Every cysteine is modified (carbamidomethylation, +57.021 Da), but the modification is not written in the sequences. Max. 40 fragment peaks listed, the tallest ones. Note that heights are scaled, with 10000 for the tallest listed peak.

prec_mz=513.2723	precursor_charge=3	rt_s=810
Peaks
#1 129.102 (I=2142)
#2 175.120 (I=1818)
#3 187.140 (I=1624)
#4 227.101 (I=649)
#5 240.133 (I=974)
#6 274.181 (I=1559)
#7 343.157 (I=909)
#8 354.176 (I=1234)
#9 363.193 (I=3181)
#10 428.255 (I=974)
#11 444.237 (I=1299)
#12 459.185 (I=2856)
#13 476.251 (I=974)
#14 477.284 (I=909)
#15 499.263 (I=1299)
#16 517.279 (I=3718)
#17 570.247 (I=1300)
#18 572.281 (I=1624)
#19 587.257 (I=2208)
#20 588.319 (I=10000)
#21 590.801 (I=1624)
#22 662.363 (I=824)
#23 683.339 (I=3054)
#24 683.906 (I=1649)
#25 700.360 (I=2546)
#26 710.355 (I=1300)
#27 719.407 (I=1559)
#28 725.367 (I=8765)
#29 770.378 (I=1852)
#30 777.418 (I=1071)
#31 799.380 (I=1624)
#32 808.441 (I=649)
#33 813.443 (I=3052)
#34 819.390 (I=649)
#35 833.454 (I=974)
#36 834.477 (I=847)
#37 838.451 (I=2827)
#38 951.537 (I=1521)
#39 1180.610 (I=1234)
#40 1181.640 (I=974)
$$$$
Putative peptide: KTQNDIIHAENVR (prob. 99%)
Elemental formula: C64H108N22O22; Monoisotopic mass: 1536.8009 Da; Precursor error: -3.8 ppm; Bond coverage: 7 of 12; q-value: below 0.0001; Residues whose order the peaks leave open: K1-Q3, N4-D5, E10-V12
Labelled peaks: y1 (175.120), y6-18^2 (354.176), y6^2 (363.193), internal-TQND (459.185), y4-18 (499.263), y4 (517.279), b5-17 (570.247), y5 (588.319), y10^2 (590.801), b6-17 (683.339), b6 (700.360), y6 (725.367), b7 (813.443), y7 (838.451), y8 (951.537), y10 (1180.610)

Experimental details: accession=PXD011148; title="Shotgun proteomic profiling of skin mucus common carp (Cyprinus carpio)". Organism(s): Cyprinus carpio. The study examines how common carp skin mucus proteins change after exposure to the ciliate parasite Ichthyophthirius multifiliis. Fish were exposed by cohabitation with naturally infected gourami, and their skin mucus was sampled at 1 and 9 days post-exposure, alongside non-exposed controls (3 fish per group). Sample conditions: material: skin mucus; treatment: Ichthyophthirius multifiliis exposure by cohabitation; time: 9 days post-exposure; group: exposed 9 days. The digestion used trypsin. Data acquired on TripleTOF 5600.